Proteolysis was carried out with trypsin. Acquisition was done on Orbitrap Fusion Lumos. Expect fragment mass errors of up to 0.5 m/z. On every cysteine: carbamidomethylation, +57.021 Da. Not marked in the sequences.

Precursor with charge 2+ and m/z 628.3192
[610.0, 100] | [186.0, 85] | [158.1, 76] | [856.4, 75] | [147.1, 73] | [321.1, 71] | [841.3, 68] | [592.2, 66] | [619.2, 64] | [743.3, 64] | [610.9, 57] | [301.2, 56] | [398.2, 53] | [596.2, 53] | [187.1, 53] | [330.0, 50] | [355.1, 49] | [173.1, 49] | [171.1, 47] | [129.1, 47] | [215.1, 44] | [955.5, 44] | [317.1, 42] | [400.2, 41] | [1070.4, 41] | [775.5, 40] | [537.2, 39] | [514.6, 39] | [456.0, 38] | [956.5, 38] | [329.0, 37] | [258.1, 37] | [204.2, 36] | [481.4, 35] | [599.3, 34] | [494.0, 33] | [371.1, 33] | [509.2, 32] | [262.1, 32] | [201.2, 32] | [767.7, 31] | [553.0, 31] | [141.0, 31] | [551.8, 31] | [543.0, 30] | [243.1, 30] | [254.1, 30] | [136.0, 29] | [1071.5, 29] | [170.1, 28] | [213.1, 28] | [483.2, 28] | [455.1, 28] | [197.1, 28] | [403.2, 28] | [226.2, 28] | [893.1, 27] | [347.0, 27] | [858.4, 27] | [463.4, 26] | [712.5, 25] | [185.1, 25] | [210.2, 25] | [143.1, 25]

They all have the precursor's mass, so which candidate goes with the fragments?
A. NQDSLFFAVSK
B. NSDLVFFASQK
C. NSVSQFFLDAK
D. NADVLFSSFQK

The answer is D.

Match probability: 0.99
Fragment assignments:
- b2, 186.0
- a2, 158.1
- y7, 856.4
- y1, 147.1
- parent-H2O²⁺, 619.2
- y6, 743.3
- b3, 301.2
- y5, 596.2
- y1-H2O, 129.1
- y8, 955.5
- b4, 400.2
- y9, 1070.4
- y4, 509.2
- y9 isotope, 1071.5